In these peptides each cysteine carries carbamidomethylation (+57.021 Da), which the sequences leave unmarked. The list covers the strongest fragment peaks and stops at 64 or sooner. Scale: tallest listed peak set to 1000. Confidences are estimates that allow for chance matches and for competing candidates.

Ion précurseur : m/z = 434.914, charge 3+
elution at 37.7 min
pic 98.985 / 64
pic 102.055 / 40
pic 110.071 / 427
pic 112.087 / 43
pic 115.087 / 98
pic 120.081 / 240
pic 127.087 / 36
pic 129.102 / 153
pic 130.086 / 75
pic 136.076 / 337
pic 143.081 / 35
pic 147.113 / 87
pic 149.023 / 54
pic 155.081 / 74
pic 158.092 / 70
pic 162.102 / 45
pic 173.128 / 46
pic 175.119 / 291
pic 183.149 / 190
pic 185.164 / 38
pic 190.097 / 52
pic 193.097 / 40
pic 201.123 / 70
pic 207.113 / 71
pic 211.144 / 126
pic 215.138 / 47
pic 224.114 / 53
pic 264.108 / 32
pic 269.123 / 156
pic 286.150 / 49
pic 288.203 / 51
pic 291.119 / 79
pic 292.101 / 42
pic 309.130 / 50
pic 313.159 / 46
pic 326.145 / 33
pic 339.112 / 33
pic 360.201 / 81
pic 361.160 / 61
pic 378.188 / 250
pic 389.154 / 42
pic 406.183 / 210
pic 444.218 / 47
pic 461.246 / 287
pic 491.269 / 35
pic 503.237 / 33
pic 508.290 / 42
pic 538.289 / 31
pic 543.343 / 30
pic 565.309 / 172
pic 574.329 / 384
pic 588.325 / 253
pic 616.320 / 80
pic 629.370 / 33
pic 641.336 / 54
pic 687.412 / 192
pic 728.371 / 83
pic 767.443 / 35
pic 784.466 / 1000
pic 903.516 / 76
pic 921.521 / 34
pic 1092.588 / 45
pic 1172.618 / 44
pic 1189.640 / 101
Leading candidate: LPGNHPLLTGQR [confident, 99%]
Formula: C57H95N19O16
Calculated monoisotopic mass: 1301.7204 Da
Matched intensity: 62%
Cleavages seen: 9 of 11
Protein match: H(+)-transporting two-sector ATPase (A0A3Q0KP48)
Species: Schistosoma mansoni
Stretches of unproven order: G3-N4, G10-Q11
Fragment assignments:
ion	m/z
imm(H)	110.071
imm(R-NH3)	112.087
int PG-CO	127.087
int PG	155.081
y1-NH3+	158.092
y1+	175.119
a2+	183.149
b2+	211.144
int LT	215.138
int PGN	269.123
y2-NH3+	286.150
int GNH	309.130
y3+	360.201
int PGNH	406.183
y4-NH3+	444.218
y4+	461.246
int PGNHP	503.237
y10-NH3++	538.289
y5+	574.329
a6+	588.325
b6+	616.320
y6+	687.412
y7-NH3+	767.443
y7+	784.466
y8-H2O+	903.516
y8+	921.521
y10+	1092.588
y11-NH3+	1172.618
y11+	1189.640

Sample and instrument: The material is from Schistosoma mansoni. The sample: material: male posterior third (back end); time: adult, 45 days after mouse infection; sex: male. The protein sample was treated with trypsin for digestion.